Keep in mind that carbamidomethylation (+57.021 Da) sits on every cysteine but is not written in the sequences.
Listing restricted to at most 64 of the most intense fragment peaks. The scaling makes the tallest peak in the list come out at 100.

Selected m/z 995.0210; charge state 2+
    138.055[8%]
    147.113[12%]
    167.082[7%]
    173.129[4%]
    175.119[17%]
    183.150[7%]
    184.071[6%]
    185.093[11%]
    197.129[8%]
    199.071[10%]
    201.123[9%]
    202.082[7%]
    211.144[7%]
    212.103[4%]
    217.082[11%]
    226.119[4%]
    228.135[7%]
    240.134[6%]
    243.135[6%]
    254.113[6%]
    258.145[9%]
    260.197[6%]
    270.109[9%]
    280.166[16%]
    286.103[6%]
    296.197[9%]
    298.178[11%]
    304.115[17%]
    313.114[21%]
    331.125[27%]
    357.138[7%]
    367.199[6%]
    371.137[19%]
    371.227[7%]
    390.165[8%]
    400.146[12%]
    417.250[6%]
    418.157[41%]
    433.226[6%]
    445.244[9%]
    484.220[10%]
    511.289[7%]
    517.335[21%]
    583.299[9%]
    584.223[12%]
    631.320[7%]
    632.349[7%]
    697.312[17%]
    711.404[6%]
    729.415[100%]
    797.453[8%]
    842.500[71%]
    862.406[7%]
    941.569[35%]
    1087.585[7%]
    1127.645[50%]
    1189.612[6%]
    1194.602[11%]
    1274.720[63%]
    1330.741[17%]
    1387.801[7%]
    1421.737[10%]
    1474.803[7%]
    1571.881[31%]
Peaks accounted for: 147.113: y1 | 260.197: y2 | 517.335: y5 | 729.415: y7 | 842.500: y8 | 941.569: y9 | 1127.645: y10 | 1274.720: y11 | 1387.801: y12 | 1571.881: y14 | 202.082: b2 | 331.125: b3 | 418.157: b4 | 711.404: y7-18 | 184.071: b2-18 | 313.114: b3-18 | 400.146: b4-18 | 697.312: b7-18 | 390.165: a4 | 167.082: SP-18 internal | 173.129: SI-28 internal | 183.150: LP-28 internal | 185.093: SP internal | 199.071: SE-18 internal | 201.123: SI internal | 211.144: LP internal | 217.082: SE internal | 240.134: GSI-18 internal | 258.145: GSI internal | 270.109: PDG internal | 280.166: PSI-18 internal | 286.103: SES-18 internal | 298.178: PSI internal | 304.115: SES internal | 371.227: GSIL internal | 433.226: FWV internal | 445.244: PSIF internal
Candidates: {"(+43.01)-ASESPSIFWVLPDGSILK": "99%"}
Formula: C92H141N21O28
Calculated mass: 1988.0255 Da
Mass error: +1.0 ppm
Intensity explained: 75%
Bonds covered: 12 of 17
Protein: Matrix-remodeling-associated protein 5 (MXRA5, Q9NR99)
Location: 505-522
Neutral mass: 1988.027 Da
Order not fixed by the main ion series: A1-S2, P5-S6, P12-D13, G14-I16

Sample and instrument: Species of origin: Homo sapiens. The sample: material: high-grade serous ovarian tumour tissue; clinical group: high-grade serous ovarian cancer. The proteins had been digested by trypsin. Fragmentation | HCD.